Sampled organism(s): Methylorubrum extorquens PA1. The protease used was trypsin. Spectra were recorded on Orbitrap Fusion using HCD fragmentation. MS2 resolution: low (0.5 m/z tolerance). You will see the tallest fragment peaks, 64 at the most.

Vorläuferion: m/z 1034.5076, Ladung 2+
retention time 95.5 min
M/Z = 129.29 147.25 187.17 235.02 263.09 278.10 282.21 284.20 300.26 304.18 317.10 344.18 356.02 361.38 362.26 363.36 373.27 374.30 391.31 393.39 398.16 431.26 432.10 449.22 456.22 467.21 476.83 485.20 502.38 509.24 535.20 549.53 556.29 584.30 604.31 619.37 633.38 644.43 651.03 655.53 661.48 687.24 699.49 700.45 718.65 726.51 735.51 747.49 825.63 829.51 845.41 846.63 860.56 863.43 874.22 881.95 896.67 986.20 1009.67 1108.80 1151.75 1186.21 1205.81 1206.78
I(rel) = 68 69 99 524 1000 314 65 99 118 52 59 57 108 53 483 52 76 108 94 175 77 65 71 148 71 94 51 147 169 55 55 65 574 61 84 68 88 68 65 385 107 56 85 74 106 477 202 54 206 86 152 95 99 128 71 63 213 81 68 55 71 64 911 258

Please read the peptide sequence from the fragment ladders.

The precursor ion (m/z 1034.5076, charge 2+) has a neutral mass of 2067.001 Da.

y ladder, starting at 19.018 for water plus a proton, read from the C-terminus:
y1 147.25: +128.23 = K/Q
y2 278.10: +130.85 = M
y3 393.39: +115.29 = D
y4 556.29: +162.90 = Y
y5 655.53: +99.24 = V
y6 726.51: +70.98 = A
y7 825.63: +99.12 = V
y8 896.67: +71.04 = A
y9 1009.67: +113.00 = L/I
y10 1108.80: +99.13 = V
y11 1205.81: +97.01 = P
End of the y ladder to MH+: 862.20 = a gap, not read here

b ladder from the N-terminus, baseline proton = 1.007:
b2 263.09: +262.08 = tentatively D + F, or D + M(+15.99), or M + M, or V + Y, order unknown
b3 362.26: +99.17 = V
b4 449.22: +86.96 = S
b? 735.51: +286.29 = a gap, not read here
b? 863.43: +127.92 = K/Q

What the steps support is <gap 262.08>VS<gap 286.29>(K/Q)PVLAVAVYDM(K/Q); they leave the rest open. L stands for leucine or isoleucine, which have the same mass.

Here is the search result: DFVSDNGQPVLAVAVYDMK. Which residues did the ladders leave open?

Gap 262.08 -> DF (262.095)
Gap 286.29 -> DNG (286.091)
Calculated mass 2066.998 Da; observed 2067.001 Da.

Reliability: secure, 99%
Fragment matches: y1 = 147.25, y2 = 278.10, y3 = 393.39, y4 = 556.29, y5 = 655.53, y6 = 726.51, y7 = 825.63, y8 = 896.67, y9 = 1009.67, y10 = 1108.80, y11 = 1205.81, b2 = 263.09, b3 = 362.26, b4 = 449.22, b7 = 735.51, b8 = 863.43, y1-H2O = 129.29, b3-H2O = 344.18, b4-H2O = 431.26, b6-NH3 = 661.48, b8-H2O = 845.41, a2 = 235.02, b3 13C = 363.36, y11 13C = 1206.78